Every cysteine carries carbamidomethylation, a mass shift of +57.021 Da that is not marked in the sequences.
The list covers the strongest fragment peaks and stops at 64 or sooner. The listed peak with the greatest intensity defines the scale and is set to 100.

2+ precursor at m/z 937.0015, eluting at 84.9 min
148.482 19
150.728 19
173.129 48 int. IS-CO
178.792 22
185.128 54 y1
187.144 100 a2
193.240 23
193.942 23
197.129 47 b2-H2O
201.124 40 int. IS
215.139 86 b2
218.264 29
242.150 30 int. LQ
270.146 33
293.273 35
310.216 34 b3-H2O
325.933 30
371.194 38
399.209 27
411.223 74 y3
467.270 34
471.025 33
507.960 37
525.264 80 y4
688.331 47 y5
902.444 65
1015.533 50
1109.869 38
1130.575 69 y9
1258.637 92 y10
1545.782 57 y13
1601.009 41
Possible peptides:
1. ITISSLQDLTLYNPER[+10.0083] (confidence 0.99)
Chemical formula: C76[13C]6H135N17[15N]4O28
Calculated mass: 1871.9868 Da
Precursor error: +0.9 ppm
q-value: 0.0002
Protein: Insulin-like growth factor 2 mRNA-binding protein 1 (IGF2BP1, Q9NZI8)
Position in protein: 310-325
Taxon: Homo sapiens
Precursor neutral mass: 1871.988 Da

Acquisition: Biological source: Homo sapiens. Conditions of this sample: strain: HEK293; material: cells; extract: streptavidin pulldown; silac mix: light naive cells vs heavy SBP-tagged eIF4A1-expressing cells. enzyme=trypsin. The data come from Q Exactive.